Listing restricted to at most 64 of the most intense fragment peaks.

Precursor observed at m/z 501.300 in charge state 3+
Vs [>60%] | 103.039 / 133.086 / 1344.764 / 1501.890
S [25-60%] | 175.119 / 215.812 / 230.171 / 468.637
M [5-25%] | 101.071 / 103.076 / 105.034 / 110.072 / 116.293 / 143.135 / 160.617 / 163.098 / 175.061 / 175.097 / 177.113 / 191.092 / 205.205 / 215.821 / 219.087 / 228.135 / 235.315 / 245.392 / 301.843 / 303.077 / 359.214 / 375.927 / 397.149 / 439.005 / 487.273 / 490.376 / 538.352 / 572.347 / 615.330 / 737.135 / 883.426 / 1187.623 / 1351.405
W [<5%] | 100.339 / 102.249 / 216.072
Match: (+229.16)-EQQVQQK(+229.16)R
Match confidence: 90%
Not ruled out: -
Modified residues: a TMT 6/10/11-plex tag on the N-terminus and a TMT 6/10/11-plex tag on K7
Intensity explained: 30%
Cleavages seen: 4 of 7
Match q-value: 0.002
Protein match: Solute carrier family 38 member 10 (SLC38A10, Q9HBR0)
Location: 707-714
Protein's organism: Homo sapiens
Neutral mass: 1500.878 Da
Stretches of unproven order: V4-K7
Peak identities: 1501.89 = precursor, 230.17 = whole tag, 175.12 = y(1), 572.35 = y(7) 2+, 487.27 = b(2), 101.07 = Q immonium, 615.33 = b(3), 359.21 = b(1)

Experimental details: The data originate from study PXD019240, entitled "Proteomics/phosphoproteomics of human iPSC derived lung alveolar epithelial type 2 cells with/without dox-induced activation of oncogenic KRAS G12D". Derived from Homo sapiens. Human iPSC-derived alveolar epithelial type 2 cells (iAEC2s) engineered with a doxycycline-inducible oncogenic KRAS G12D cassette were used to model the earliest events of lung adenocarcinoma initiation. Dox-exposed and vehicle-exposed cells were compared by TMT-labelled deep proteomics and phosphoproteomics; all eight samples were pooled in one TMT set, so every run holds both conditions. Protease for the digest: trypsin. The peptides were measured on Q Exactive HF-X. Note that fragments of known charge are reported as if singly charged.